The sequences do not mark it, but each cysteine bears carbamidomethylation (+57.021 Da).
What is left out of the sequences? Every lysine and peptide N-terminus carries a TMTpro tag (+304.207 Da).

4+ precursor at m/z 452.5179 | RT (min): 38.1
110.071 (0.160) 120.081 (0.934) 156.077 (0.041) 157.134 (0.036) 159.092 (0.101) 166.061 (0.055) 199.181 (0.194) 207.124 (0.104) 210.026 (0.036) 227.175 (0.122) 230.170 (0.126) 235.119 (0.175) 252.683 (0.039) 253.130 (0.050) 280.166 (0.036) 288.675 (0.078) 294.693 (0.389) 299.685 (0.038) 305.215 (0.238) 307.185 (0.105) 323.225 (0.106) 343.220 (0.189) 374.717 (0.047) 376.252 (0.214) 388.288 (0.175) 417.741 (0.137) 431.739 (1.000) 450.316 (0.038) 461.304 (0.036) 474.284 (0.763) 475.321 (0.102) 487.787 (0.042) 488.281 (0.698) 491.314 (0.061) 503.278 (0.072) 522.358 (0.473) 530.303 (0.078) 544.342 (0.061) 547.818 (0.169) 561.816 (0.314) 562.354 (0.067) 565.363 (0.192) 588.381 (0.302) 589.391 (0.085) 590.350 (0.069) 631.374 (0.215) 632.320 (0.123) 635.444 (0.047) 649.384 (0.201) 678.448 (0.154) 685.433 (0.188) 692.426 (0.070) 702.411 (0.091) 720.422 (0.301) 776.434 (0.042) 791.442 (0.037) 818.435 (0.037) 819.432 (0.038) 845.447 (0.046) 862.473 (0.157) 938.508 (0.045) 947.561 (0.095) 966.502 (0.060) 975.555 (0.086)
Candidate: RDTANLFPHK (prob. 0.99)
Mass error: +1.5 ppm
Matched intensity: 49%
Backbone bonds with an ion: 6 of 9
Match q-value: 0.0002
From protein: Ceruloplasmin (Cp, Q61147)
Organism: Mus musculus
Measured neutral mass: 1806.042 Da
Residues the ladder does not order: R1-D2, T3-A4, H9-K10
Peaks accounted for:
110.071 (0.160)(H immonium) 120.081 (0.934)(F immonium) 156.077 (0.041)(?) 157.134 (0.036)(?) 159.092 (0.101)(?) 166.061 (0.055)(?) 199.181 (0.194)(?) 207.124 (0.104)(int PH-CO) 210.026 (0.036)(?) 227.175 (0.122)(?) 230.170 (0.126)(?) 235.119 (0.175)(int PH) 252.683 (0.039)(?) 253.130 (0.050)(?) 280.166 (0.036)(b2-NH3++) 288.675 (0.078)(b2++) 294.693 (0.389)(y2++) 299.685 (0.038)(?) 305.215 (0.238)(whole tag) 307.185 (0.105)(?) 323.225 (0.106)(?) 343.220 (0.189)(y3++) 374.717 (0.047)(b4++) 376.252 (0.214)(?) 388.288 (0.175)(?) 417.741 (0.137)(?) 431.739 (1.000)(b5++) 450.316 (0.038)(?) 461.304 (0.036)(?) 474.284 (0.763)(?) 475.321 (0.102)(?) 487.787 (0.042)(?) 488.281 (0.698)(b6++) 491.314 (0.061)(?) 503.278 (0.072)(?) 522.358 (0.473)(?) 530.303 (0.078)(?) 544.342 (0.061)(?) 547.818 (0.169)(?) 561.816 (0.314)(b7++) 562.354 (0.067)(?) 565.363 (0.192)(?) 588.381 (0.302)(y2) 589.391 (0.085)(?) 590.350 (0.069)(?) 631.374 (0.215)(?) 632.320 (0.123)(?) 635.444 (0.047)(?) 649.384 (0.201)(?) 678.448 (0.154)(?) 685.433 (0.188)(y3) 692.426 (0.070)(?) 702.411 (0.091)(?) 720.422 (0.301)(?) 776.434 (0.042)(?) 791.442 (0.037)(?) 818.435 (0.037)(?) 819.432 (0.038)(?) 845.447 (0.046)(b5-NH3) 862.473 (0.157)(b5) 938.508 (0.045)(?) 947.561 (0.095)(a6) 966.502 (0.060)(?) 975.555 (0.086)(b6)

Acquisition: Species sampled: Mus musculus. Sample conditions: material: heart. Proteins were subjected to digestion with trypsin. Spectra were recorded on Orbitrap Fusion Lumos using HCD fragmentation.